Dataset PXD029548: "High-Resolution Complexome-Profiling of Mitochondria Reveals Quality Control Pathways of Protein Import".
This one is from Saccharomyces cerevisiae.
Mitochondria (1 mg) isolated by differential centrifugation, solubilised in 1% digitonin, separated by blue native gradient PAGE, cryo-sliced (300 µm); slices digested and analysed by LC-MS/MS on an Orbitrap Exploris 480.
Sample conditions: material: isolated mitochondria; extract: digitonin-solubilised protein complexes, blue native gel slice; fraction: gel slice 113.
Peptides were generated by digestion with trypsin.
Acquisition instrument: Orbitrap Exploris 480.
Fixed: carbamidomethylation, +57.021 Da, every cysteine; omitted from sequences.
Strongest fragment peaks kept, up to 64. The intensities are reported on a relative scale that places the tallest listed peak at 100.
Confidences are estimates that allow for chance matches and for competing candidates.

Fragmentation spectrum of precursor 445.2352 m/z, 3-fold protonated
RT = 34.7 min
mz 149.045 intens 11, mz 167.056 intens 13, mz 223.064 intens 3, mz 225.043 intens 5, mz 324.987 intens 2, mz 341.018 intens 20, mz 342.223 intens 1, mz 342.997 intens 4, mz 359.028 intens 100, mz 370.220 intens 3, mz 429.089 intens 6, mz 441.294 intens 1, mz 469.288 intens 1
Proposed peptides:
* RGGVVSQDQLM[Oxidation]K, 0.60
Fragment matches:
a4 342.223
b4 370.220
a5 441.294
b5 469.288